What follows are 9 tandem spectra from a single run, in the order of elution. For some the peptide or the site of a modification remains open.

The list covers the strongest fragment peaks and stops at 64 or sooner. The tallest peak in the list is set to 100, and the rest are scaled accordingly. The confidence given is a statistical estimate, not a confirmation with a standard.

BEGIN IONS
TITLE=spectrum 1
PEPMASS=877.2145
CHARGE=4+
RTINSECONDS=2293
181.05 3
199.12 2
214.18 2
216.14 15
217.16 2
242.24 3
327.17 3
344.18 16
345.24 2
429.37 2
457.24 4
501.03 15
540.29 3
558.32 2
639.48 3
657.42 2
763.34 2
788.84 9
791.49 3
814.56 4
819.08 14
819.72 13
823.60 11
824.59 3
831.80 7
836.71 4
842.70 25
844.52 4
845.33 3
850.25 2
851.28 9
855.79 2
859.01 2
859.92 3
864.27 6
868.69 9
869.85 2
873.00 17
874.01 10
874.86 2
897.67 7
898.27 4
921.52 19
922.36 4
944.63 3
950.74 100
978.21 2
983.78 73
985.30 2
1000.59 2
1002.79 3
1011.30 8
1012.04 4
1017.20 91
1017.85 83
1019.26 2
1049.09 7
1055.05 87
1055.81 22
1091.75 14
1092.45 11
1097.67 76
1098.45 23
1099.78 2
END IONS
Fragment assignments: y9^2 = 501.03, y22^3 = 788.84, y26^3 = 921.52, y29^3 +TVS = 1017.20, y31^3 +QL = 1097.67, b2 +SQ = 216.14, b3 +Q = 344.18, b4 +L = 457.24, b5 +T = 558.32, b5-H2O = 540.29, b6-H2O = 639.48, y30^3 or y20^2 = 1055.05
Top candidate: SQQLTVSAAQKPRPSSGNLLQSPEPSYGPARPR selected as M+1 - 0.90
Source protein: Ras/Rap GTPase-activating protein SynGAP (Syngap1, F6SEU4); Location: 1070-1102; Protein's organism: Mus musculus; Measured neutral mass: 3504.829 Da (M+1 peak)

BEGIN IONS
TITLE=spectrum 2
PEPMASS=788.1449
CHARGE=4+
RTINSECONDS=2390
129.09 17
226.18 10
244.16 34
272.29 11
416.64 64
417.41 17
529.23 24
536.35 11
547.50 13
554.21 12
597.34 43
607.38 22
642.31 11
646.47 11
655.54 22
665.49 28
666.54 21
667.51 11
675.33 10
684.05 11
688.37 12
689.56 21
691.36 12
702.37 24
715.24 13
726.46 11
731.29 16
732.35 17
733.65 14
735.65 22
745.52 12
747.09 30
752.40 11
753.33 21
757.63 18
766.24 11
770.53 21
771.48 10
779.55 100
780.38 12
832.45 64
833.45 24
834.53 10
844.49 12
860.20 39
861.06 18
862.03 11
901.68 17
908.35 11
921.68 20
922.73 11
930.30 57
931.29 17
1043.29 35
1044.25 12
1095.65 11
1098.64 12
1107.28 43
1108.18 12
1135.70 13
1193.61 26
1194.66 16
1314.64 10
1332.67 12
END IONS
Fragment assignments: y6 = 536.35, y7 +A = 607.38, y9 +PQ = 832.45, y9^2 = 416.64, y21^2 = 1098.64, b4 = 529.23, b5 +I = 642.31, b6 +Q = 770.53, b19^2 = 1095.65, b6-H2O = 752.40, b6 13C = 771.48, y9 13C = 833.45
Top candidate: (+57.02)-LQVMIQPSEDIVRPENGPEQPQAGSSASK - 0.20; LQVM(+57.02)IQPSEDIVRPENGPEQPQAGSSASK - 0.15; something unlisted - 0.65
Too few site-determining ions to place the modification firmly.
Measured neutral mass: 3148.550 Da

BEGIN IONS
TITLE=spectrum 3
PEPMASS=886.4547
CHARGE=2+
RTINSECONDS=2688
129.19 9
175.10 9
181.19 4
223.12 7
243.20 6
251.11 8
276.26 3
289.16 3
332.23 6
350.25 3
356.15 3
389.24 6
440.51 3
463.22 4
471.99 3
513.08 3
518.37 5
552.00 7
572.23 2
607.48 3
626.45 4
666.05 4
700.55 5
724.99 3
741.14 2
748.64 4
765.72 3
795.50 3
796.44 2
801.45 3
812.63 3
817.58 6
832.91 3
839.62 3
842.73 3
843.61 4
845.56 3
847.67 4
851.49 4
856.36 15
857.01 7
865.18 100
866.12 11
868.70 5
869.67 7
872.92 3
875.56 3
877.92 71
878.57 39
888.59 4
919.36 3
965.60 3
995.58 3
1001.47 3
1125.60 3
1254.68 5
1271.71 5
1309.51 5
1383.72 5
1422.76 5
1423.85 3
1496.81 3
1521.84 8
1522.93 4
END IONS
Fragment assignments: y1 +R = 175.10, y3 +TL = 389.24, y4 +E = 518.37, y7 +GLE = 817.58, y9^2 +RE = 552.00, b2 +(+43.01)-QA = 243.20, b3 +L = 356.15, b10 = 1125.60, b11 +E = 1254.68, b12 +E = 1383.72, y11-NH3 = 1271.71, b9-NH3 = 995.58, parent-H2O^2 = 877.92
Top candidate: (+43.01)-QALQGEREGLEETLR - 0.80; something unlisted - 0.20
Measured neutral mass: 1770.895 Da

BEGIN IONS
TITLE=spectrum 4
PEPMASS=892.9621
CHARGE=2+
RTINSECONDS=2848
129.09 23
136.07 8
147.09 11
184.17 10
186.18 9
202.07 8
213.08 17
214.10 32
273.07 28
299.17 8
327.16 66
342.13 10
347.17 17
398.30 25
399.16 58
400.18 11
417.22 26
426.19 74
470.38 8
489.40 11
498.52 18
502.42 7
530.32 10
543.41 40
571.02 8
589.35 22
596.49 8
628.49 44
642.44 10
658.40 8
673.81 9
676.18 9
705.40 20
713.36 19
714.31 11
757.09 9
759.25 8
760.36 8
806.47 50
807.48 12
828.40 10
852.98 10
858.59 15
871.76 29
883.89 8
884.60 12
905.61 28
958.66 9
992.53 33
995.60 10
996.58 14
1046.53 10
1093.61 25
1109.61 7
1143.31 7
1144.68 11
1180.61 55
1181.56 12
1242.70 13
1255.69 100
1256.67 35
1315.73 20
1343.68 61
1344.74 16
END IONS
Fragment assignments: y1 +K = 147.09, y3 +SL = 347.17, y5 +PV = 543.41, y6 +V = 642.44, y8 +SE = 858.59, y9 +H = 995.60, y9^2 = 498.52, y11 +PY = 1255.69, y11^2 = 628.49, y13^2 +GI = 713.36, y14^2 +S = 757.09, b2 +(+43.01)-SA = 202.07, b3 +A = 273.07, b5 +SG = 417.22, b6 +I = 530.32, b12 = 1242.70, y1-H2O = 129.09, y9-H2O^2 = 489.40, y10-H2O^2 = 571.02, b2-H2O = 184.17, b4-H2O = 342.13, b5-H2O = 399.16, a6 = 502.42, parent-H2O^2 = 883.89, imm Y = 136.07, b5-H2O 13C = 400.18, y11 13C = 1256.67
Top candidate: (+43.01)-SAASGIPYHSEVPVSLK - 0.85; something unlisted - 0.15
Source protein: Spectrin beta chain, non-erythrocytic 1 (Sptbn1, Q62261); Location: 2241-2257; Protein's organism: Mus musculus; Measured neutral mass: 1783.910 Da

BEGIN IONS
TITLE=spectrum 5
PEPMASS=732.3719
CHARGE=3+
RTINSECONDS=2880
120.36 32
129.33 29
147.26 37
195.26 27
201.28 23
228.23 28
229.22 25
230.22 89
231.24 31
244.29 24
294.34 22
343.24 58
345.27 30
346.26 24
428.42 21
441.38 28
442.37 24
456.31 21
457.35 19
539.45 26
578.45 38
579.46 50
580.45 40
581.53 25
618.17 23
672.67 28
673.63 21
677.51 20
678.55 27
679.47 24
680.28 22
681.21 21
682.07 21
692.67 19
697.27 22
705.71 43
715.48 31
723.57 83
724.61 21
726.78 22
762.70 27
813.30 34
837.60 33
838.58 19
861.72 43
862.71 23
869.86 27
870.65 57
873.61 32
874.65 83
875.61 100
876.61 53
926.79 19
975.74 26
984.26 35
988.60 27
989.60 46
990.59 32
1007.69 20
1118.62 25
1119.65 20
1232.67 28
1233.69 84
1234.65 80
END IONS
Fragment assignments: y1 +K = 147.26, y5 = 539.45, y7 +AL = 723.57, y8 +N = 837.60, y10 +GL = 1007.69, y16^2 = 870.65, b3 +GGI = 228.23, b4 +D = 343.24, b5 +I = 456.31, b19^2 = 989.60, y2-NH3 = 201.28, y18-H2O^2 = 975.74, a5 = 428.42, parent-H2O^3 = 726.78, y7 13C = 724.61, y8 13C = 838.58
Top candidate: GGIDINTC(+57.02)NQN(+0.98)GLNALHLAAK - 0.50; GGIDINTC(+57.02)NQNGLNALHLAAK selected as M+1 - 0.15; GGIDINTC(+57.02)N(+0.98)QNGLNALHLAAK - 0.10; GGIDIN(+0.98)TC(+57.02)NQNGLNALHLAAK - 0.05
Source protein: Ankyrin-2 (Ank2, Q8C8R3); Location: 53-73; Protein's organism: Mus musculus; Measured neutral mass: 2194.094 Da

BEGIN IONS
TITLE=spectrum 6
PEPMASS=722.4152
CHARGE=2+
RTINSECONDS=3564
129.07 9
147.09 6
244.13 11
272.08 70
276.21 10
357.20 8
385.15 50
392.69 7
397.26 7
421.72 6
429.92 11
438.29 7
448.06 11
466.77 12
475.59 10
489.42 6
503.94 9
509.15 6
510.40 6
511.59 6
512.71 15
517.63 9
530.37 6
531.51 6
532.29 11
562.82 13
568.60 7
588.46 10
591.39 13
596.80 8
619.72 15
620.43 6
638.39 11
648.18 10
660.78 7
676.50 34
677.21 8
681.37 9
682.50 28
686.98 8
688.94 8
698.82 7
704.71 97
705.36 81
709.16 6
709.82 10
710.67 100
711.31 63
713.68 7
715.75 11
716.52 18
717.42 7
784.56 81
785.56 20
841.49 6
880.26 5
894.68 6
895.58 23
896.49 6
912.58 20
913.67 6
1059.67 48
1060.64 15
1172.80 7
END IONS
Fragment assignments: y1 +K = 147.09, y5 = 588.46, y7 +PV = 784.56, y7^2 = 392.69, y8 +Q = 912.58, y9 +F = 1059.67, y9^2 = 530.37, y10 +L = 1172.80, b2 +(+43.01)-DL = 272.08, b3 +L = 385.15, b4 +F = 532.29, y1-H2O = 129.07, y8-H2O = 894.68, y8-NH3 = 895.58, a2 = 244.13, a3 = 357.20, y7 13C = 785.56, y8-NH3 13C = 896.49, y8 13C = 913.67, y9 13C = 1060.64
Top candidate: (+43.01)-DLLFQPVAELKK - 0.70; something unlisted - 0.30
Measured neutral mass: 1442.816 Da

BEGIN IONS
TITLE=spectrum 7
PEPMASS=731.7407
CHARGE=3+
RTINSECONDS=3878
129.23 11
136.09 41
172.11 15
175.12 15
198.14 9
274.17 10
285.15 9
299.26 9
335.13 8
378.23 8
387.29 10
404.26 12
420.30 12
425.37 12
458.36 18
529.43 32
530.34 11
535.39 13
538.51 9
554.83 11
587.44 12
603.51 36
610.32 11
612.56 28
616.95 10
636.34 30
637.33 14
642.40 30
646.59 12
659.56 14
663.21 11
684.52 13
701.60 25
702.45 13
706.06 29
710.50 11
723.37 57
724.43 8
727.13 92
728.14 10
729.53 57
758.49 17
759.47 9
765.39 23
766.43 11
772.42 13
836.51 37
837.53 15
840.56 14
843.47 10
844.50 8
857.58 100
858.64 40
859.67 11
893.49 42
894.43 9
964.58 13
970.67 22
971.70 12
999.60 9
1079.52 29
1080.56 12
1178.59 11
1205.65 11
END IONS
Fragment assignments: y1 +R = 175.12, y2 +V = 274.17, y3 +I = 387.29, y4 +A = 458.36, y5 +A = 529.43, y6 +L = 642.40, y7 +S = 729.53, y8 +Q = 857.58, y9 +I = 970.67, b1 +(+43.01)-Q = 172.11, b2 +Y = 335.13, b6 = 758.49, b10^2 = 612.56, y8-NH3 = 840.56, b10-H2O = 1205.65, b10-H2O^2 = 603.51, imm Y = 136.09, y5 13C = 530.34, b6 13C = 759.47, y8 13C = 858.64, y9 13C = 971.70
Top candidate: (+43.01)-QYKPVVYSNTIQSLAAIVR - 0.90
Source protein: Guanine nucleotide-binding protein G(o) subunit alpha (Gnao1, P18872); Location: 68-86; Protein's organism: Mus musculus; Measured neutral mass: 2192.200 Da

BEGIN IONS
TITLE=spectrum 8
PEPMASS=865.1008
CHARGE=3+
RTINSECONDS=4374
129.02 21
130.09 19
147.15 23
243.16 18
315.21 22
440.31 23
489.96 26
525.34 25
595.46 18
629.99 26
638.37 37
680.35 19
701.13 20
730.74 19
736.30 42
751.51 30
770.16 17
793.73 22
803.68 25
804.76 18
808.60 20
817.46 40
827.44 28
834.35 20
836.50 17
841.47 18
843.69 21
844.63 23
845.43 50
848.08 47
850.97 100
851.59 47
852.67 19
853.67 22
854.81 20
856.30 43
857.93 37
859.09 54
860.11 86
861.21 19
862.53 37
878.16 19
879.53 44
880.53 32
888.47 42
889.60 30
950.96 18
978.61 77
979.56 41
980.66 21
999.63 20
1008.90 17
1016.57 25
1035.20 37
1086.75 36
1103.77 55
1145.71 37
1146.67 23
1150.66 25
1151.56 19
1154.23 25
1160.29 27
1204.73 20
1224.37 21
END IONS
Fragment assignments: y1 +K = 147.15, y5 = 680.35, y6 +H = 817.46, y7 +A = 888.47, y8 +Q = 1016.57, y9 +E = 1145.71, y10^2 +L = 629.99, y13^2 +LED = 808.60, y14^2 +V = 857.93, y17^2 +LLQ = 1035.20, y18^2 +H = 1103.77, y18^3 = 736.30, y19^2 +T = 1154.23, y20^2 +T = 1204.73, y20^3 = 803.68, y21^3 +A = 827.44, b5 = 525.34, b6 +L = 638.37, b7 +L = 751.51, b8 +Q = 879.53, b8^2 = 440.31, b9^2 +V = 489.96, b15^2 = 853.67, b19^2 = 1086.75, b20^2 +F = 1160.29, b21^2 +Q = 1224.37, b8-NH3 = 862.53, b15-H2O^2 = 844.63, b9 or y16^2 = 978.61, parent-H2O^3 = 859.09, b8 13C = 880.53, y7 13C = 889.60, y9 13C = 1146.67
Top candidate: (+43.01)-AATTHLLQVLEDLEQAHEEFQK - 0.40; something unlisted - 0.60
Measured neutral mass: 2592.281 Da

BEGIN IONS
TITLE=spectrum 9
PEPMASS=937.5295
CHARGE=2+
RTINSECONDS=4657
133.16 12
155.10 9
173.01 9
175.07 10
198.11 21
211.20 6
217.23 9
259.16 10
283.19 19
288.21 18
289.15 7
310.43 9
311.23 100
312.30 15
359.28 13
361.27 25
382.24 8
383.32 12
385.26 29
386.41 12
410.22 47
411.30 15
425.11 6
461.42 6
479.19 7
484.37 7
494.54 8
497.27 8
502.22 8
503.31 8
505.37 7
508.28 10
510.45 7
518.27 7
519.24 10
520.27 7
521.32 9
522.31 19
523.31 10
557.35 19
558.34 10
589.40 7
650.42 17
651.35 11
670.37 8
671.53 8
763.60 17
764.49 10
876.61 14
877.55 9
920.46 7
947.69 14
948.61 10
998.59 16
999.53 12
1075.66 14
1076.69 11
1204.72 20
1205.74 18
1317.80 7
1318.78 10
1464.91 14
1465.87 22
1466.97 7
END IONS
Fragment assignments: y1 +R = 175.07, y2 +L = 288.21, y3 +A = 359.28, y4 +Y = 522.31, y5 +Q = 650.42, y6 +I = 763.60, y7 +L = 876.61, y8 +A = 947.69, y9 +Q = 1075.66, y10 +E = 1204.72, y11 +L = 1317.80, y12 +F = 1464.91, b2 +(+43.01)-GP = 198.11, b3 +L = 311.23, b4 +V = 410.22, b5 +F = 557.35, b6 +L = 670.37, b9 +EQA = 998.59, y4-NH3 = 505.37, a3 = 283.19, a4 = 382.24, b4 13C = 411.30, y6 13C = 764.49, y7 13C = 877.55, y8 13C = 948.61, b9 13C = 999.53, y9 13C = 1076.69, y10 13C = 1205.74
Top candidate: (+43.01)-GPLVFLEQALIQYALR - 0.90
Source protein: Serine--tRNA ligase, cytoplasmic (Sars1, P26638); Location: 198-213; Protein's organism: Mus musculus; Measured neutral mass: 1873.044 Da

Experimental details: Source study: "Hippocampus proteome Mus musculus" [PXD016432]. The biological material was derived from Mus musculus. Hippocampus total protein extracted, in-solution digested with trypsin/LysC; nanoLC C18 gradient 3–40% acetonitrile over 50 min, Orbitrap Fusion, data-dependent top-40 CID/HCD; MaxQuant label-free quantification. Digest: trypsin. Acquired on Orbitrap Fusion ETD with HCD. Fragments were measured at unit resolution, so match them within 0.5 m/z.